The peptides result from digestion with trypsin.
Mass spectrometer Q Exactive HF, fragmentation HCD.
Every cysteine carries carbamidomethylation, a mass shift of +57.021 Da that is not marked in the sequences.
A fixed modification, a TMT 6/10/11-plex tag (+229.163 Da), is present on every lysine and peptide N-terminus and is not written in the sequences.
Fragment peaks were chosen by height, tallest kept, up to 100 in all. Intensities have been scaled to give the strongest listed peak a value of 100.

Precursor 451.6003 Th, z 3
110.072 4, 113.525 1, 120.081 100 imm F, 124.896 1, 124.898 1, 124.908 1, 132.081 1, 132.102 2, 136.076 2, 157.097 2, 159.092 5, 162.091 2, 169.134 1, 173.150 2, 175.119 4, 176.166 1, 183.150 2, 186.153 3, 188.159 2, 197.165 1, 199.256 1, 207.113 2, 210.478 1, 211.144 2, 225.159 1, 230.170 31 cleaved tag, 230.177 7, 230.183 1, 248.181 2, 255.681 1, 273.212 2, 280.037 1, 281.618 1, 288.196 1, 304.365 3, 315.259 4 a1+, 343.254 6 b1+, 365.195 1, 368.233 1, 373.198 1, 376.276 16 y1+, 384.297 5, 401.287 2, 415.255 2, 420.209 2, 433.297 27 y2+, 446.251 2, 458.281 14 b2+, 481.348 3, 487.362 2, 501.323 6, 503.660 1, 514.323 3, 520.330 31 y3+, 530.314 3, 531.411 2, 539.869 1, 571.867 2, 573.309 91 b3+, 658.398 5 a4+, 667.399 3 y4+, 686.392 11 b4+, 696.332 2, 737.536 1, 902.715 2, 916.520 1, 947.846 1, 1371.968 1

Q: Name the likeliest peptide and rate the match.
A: IDDLFSGK, probability 99%